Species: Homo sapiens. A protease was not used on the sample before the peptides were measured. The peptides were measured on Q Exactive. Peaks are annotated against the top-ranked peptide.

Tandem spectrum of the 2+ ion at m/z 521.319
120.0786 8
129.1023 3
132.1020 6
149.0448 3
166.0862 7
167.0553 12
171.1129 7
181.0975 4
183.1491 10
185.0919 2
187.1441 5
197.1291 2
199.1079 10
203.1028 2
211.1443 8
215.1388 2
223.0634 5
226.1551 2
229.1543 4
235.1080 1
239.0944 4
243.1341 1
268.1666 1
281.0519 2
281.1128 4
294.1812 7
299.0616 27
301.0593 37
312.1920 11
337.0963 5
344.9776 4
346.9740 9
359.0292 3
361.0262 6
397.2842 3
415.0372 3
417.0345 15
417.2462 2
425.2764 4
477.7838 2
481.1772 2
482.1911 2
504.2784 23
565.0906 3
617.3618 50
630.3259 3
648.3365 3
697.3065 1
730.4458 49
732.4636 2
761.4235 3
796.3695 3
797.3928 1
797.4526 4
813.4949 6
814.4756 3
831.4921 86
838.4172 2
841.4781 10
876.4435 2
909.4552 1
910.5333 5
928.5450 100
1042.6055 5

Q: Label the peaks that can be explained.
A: 132.10 -> y1 +L, 417.25 -> y3 +RE, 504.28 -> y4 +S, 617.36 -> y5 +L, 730.45 -> y6 +L, 831.49 -> y7 +T, 928.55 -> y8 +P, 211.14 -> b2 +LP, 312.19 -> b3 +T, 425.28 -> b4 +L, 910.53 -> b8, 243.13 -> y2-H2O, 294.18 -> b3-H2O, 183.15 -> a2, 397.28 -> a4, 171.11 -> int(PT-CO), 181.10 -> int(PT-H2O), 187.14 -> int(TL-CO), 197.13 -> int(TL-H2O), 199.11 -> int(PT), 215.14 -> int(TL)

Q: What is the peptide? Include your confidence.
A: LPTLLSREL
Match probability: 0.99
Runners-up: none

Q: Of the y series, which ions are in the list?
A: y1, y3, y4, y5, y6, y7 and y8.

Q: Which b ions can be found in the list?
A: b2, b3, b4 and b8.

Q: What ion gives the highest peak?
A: Ion: y8. m/z: 928.5450. Corresponds to the last 8 residues (PTLLSREL), charge 1+.